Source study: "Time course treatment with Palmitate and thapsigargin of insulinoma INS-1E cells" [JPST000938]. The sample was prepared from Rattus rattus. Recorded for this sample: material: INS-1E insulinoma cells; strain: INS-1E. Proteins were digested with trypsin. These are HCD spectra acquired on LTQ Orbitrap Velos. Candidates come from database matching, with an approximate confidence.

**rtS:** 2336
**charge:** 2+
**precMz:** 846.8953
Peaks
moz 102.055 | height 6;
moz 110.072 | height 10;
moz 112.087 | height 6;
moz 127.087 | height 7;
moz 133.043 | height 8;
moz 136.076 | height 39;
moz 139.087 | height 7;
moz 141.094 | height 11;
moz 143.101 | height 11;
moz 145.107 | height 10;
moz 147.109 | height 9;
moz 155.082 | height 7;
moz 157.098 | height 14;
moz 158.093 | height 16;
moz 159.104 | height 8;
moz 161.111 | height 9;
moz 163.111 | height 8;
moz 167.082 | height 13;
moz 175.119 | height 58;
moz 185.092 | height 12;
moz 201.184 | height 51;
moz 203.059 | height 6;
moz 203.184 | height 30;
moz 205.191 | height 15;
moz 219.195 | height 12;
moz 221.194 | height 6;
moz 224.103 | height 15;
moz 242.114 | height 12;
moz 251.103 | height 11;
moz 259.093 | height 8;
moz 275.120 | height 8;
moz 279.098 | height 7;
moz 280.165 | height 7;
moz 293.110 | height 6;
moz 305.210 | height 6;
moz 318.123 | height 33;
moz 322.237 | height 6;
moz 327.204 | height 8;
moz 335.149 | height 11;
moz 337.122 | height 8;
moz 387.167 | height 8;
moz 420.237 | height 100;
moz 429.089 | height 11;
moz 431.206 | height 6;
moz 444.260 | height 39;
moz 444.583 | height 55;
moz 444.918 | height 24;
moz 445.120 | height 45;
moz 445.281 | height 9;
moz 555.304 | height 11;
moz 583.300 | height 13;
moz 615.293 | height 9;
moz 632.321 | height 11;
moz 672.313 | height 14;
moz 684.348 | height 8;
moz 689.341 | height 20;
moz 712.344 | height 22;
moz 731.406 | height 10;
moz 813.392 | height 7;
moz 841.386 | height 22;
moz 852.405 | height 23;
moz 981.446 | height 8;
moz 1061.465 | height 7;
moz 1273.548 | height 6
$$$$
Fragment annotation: 175.12 y(1) | 335.15 y(2) | 632.32 y(5) | 689.34 y(6) | 852.41 y(7) | 981.45 y(8) | 1273.55 y(10) | 420.24 b(1) | 583.30 b(2) | 712.34 b(3) | 841.39 b(4) | 1061.47 b(6) | 158.09 y(1)-NH3 | 318.12 y(2)-NH3 | 431.21 y(3)-NH3 | 615.29 y(5)-NH3 | 672.31 y(6)-NH3 | 555.30 a(2) | 684.35 a(3) | 813.39 a(4) | 127.09 int GP-CO | 155.08 int GP | 157.10 int PS-CO | 167.08 int PS-H2O | 185.09 int PS | 224.10 int GPS-H2O | 242.11 int GPS | 259.09 int EE | 293.11 int YE | 102.06 immonium E | 112.09 immonium R-NH3 | 133.04 immonium C(cam) | 136.08 immonium Y | 305.21 tag ion
Likeliest peptide: [iTRAQ8plex]-DYEEYGPSIC[Carbamidomethyl]R, confident, 99%
PTMs: an iTRAQ 8-plex tag on the N-terminus and carbamidomethylation on C10; Mass error: -0.4 ppm; Intensity explained: 55%; Neutral mass: 1691.776 Da